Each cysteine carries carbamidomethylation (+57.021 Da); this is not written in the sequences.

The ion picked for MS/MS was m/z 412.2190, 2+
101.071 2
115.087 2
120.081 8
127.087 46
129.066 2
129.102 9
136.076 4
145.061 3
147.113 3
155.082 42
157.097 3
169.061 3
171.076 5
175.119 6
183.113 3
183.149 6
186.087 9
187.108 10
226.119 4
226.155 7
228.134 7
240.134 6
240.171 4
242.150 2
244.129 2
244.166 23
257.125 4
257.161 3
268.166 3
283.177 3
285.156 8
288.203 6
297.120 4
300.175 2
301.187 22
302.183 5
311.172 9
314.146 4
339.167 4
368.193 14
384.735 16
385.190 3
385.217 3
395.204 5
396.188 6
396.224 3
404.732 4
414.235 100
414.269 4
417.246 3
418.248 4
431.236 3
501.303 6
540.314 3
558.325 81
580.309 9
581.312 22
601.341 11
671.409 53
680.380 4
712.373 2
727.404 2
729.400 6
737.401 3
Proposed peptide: SGVYELR
P(correct): 0.45
Not ruled out: none of these (0.55)
Matched peaks:
136.08 imm. Y
145.06 b2
175.12 y1
226.12 b3-H2O
244.13 b3
288.20 y2
417.25 y3
580.31 y4

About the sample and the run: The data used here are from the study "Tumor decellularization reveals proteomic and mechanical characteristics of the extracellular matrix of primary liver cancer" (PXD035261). Species of origin: Homo sapiens. The digest was prepared with trypsin. Fragmentation was carried out by HCD, with Orbitrap Fusion Lumos as the instrument.